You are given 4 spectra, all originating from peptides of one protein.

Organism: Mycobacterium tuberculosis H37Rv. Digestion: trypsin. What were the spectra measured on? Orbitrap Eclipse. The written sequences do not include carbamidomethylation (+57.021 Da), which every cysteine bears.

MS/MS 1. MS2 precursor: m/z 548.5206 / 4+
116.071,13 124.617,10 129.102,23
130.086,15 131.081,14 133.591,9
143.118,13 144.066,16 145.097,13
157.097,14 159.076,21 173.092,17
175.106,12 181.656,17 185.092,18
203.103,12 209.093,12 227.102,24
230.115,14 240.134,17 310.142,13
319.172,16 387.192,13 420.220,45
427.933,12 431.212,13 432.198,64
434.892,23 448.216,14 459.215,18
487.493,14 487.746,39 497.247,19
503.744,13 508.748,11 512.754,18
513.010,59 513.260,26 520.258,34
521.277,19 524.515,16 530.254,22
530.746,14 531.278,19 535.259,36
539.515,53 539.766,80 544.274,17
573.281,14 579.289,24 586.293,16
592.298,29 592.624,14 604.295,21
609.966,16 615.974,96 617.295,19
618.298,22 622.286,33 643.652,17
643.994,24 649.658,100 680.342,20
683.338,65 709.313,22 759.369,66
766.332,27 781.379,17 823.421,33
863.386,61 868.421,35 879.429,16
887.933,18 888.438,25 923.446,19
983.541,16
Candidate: (+42.01)-TTTAEKTDRPGKPGSSDTSGR
Confidence: secure
Close rivals: -
Peaks accounted for: a_1 116.071, b_1 144.066, internal TA-CO 145.097, internal TA 173.092, internal TT-CO 175.106, internal TT-H2O 185.092, internal TT 203.103, b_2-H2O 227.102, y_3 319.172, y_4 420.220, y_9^2 432.198, y_19^4 487.493, y_20^4 512.754, y_12^2 573.281, y_17^3 592.298, y_18^3 615.974, y_6 622.286, y_19^3 649.658, y_20^3 683.338, y_7 709.313, y_15^2 759.369, y_8 766.332, y_16^2 823.421, y_9 863.386, y_17-NH3^2 879.429, y_17^2 887.933, y_17^2 iso1 888.438, y_18^2 923.446

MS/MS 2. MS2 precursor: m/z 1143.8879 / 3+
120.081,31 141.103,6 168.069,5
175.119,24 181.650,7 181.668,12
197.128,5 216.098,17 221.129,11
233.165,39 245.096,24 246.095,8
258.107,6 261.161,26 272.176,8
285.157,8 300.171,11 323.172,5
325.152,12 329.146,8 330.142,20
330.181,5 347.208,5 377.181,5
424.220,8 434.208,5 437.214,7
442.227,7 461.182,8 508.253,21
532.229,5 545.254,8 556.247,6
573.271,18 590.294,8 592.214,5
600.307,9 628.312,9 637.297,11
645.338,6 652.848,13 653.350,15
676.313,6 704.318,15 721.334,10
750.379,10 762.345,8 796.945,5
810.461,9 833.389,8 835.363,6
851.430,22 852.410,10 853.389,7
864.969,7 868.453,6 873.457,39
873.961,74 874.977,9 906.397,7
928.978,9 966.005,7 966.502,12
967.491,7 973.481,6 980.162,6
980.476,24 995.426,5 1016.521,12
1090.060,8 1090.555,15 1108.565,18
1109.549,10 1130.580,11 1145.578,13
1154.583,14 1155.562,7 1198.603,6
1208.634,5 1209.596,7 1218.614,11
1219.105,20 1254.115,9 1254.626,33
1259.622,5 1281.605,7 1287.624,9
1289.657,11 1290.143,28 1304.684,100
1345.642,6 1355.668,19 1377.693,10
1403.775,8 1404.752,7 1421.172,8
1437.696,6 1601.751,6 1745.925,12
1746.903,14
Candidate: FLSQNMMAAEQFTGQPGSTVPVKETIEAFDR
Confidence: secure
Close rivals: -
Peaks accounted for: imm. F 120.081, y_1 175.119, internal VP 197.128, internal SQ 216.098, a_2 233.165, internal EQ 258.107, b_2 261.161, internal AEQ 329.146, internal SQN 330.142, b_3-H2O 330.181, internal QFT 377.181, internal QFTG 434.208, y_3 437.214, internal SQNM 461.182, y_4 508.253, b_5-NH3 573.271, b_5 590.294, y_5 637.297, y_11^2 652.848, y_11^2 iso1 653.350, b_6-NH3 704.318, b_6 721.334, y_6 750.379, b_7-NH3 835.363, y_7 851.430, y_16^2 873.457, y_16^2 iso1 873.961, b_8-NH3 906.397, y_17-NH3^2 928.978, y_18^2 966.005, y_18^2 iso1 966.502, y_8 980.476, y_19^2 1016.521, y_20^2 1090.060, y_9-H2O 1090.555, y_9 1108.565, y_21-NH3^2 1145.578, y_22-H2O^2 1209.596, y_22^2 1218.614, y_22^2 iso1 1219.105, y_23^2 1254.115, b_24-NH3^2 1281.605, y_24^2 1289.657, b_24^2 1290.143, y_11 1304.684, y_12 1403.775, y_16 1745.925

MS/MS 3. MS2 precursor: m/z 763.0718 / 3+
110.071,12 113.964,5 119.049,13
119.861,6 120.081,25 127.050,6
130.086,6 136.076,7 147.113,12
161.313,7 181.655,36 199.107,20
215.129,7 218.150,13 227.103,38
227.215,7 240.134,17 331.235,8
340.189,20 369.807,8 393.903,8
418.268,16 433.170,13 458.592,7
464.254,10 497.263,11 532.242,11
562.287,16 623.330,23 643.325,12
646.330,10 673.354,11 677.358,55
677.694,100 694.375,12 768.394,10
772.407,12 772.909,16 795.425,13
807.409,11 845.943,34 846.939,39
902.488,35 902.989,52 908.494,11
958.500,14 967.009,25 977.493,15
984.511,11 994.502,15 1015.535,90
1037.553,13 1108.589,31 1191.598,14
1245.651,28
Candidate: GSIPELFNALHAEITFESLAK
Confidence: secure
Close rivals: -
Peaks accounted for: imm. H 110.071, imm. F 120.081, b_2-H2O 127.050, y_1-NH3 130.086, y_1 147.113, internal PE-CO 199.107, y_2 218.150, internal PE 227.103, b_3-H2O 240.134, y_3 331.235, internal IPE 340.189, y_4 418.268, y_11^2 623.330, y_6-NH3 677.358, y_6 694.375, y_14^2 772.407, y_14^2 iso1 772.909, y_7 795.425, y_15^2 845.943, y_16^2 902.488, y_16^2 iso1 902.989, y_17-NH3^2 958.500, y_17^2 967.009, y_18^2 1015.535, y_9 1037.553, y_10 1108.589, y_11 1245.651

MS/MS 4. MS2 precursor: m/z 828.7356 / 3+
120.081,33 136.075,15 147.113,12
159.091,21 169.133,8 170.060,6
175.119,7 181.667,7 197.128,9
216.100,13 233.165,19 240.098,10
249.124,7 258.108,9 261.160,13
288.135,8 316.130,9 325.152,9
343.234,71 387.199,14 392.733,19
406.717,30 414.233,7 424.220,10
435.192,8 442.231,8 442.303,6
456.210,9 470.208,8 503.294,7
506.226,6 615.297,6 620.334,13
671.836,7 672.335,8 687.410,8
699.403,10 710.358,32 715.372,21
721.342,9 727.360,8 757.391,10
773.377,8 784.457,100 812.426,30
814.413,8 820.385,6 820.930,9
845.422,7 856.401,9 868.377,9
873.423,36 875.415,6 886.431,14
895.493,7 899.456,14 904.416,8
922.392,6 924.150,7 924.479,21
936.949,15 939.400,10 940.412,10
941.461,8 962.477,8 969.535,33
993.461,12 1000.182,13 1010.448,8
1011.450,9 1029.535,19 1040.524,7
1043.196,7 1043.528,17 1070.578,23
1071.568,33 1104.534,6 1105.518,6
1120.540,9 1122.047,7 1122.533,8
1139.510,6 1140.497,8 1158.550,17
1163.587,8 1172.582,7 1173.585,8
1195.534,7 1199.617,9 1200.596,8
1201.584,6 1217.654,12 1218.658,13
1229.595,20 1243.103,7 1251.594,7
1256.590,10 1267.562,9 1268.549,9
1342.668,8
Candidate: FLSQNMM(+15.99)AAEQFTGQPGSTVPVK
Confidence: probable
Close rivals: FLSQNM(+15.99)MAAEQFTGQPGSTVPVK, outside chance
Too few site-determining ions to place the modification firmly.
Peaks accounted for for the first candidate: imm. F 120.081, y_1 147.113, a_2 233.165, b_2 261.160, y_3 343.234, y_8^2 392.733, internal PGSTV 442.231, y_4 442.303, internal EQFT 506.226, y_7 687.410, b_6 721.342, y_8 784.457, b_7 868.377, y_17-H2O^2 873.423, b_8-CH4SO 875.415, y_9-NH3 895.493, b_8-NH3 922.392, b_8 939.400, y_10 969.535, b_9 1010.448, b_9 iso1 1011.450, y_11 1070.578, y_12 1217.654, y_12 iso1 1218.658, b_11 1267.562
Further peaks fit a co-eluting peptide: WELDGRPLSSDPVSRPVTSYTASPPDNTIR (4+, m/z 829.17): y_1 175.119, b_2 316.130, y_4 503.294, y_6 715.372, y_7 812.426, y_8 899.456, b_11 1256.590

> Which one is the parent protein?
ATP synthase subunit beta (atpD, P9WPU5).

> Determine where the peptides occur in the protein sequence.
TTTAEKTDRPGKPGSSDTSGR (2-22), GSIPELFNALHAEITFESLAK (38-58), FLSQNMMAAEQFTGQPGSTVPVK (422-444), FLSQNMMAAEQFTGQPGSTVPVKETIEAFDR (422-452).

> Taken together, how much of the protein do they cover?
In residues: 73 of 486, or 15%.